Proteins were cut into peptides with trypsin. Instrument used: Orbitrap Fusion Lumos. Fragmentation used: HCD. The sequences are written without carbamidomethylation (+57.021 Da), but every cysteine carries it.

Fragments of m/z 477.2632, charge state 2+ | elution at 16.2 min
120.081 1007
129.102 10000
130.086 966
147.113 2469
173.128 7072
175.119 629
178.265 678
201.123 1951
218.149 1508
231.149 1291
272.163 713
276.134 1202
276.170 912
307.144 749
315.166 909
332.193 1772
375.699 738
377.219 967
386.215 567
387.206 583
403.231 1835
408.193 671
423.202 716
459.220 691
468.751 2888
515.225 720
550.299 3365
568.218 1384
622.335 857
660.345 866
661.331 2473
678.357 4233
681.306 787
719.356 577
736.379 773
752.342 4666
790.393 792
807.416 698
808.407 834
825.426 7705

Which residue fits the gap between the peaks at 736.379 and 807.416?
The gap amounts to 71.037; the matching residue is alanine (A) at residue mass 71.037.

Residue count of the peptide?
A total of 8 residues.

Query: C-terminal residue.
Residue: lysine (K).

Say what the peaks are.
y1 = 147.113, y2 = 218.149, y3 = 332.193, y4 = 403.231, y5 = 550.299, y6 = 678.357, y7 = 825.426, b2 = 276.170, b5 = 622.335, b6 = 736.379, b7 = 807.416, y1-H2O = 129.102, y1-NH3 = 130.086, y2-NH3 = 201.123, y3-NH3 = 315.166, y6-NH3 = 661.331, y7-NH3 = 808.407, b3-H2O = 386.215, b3-NH3 = 387.206, b6-NH3 = 719.356, b7-NH3 = 790.393, precursor-NH3(2+) = 468.751, FQ internal = 276.134, FQF internal = 423.202, imm(F) = 120.081

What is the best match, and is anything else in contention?
KFQFANAK
Confidence in the match: 99%
Another precursor seems to contribute: TVALCTCK [z=2] - b3 = 272.163, y2 = 307.144, y3 = 408.193, y4 = 568.218, y5 = 681.306, y6 = 752.342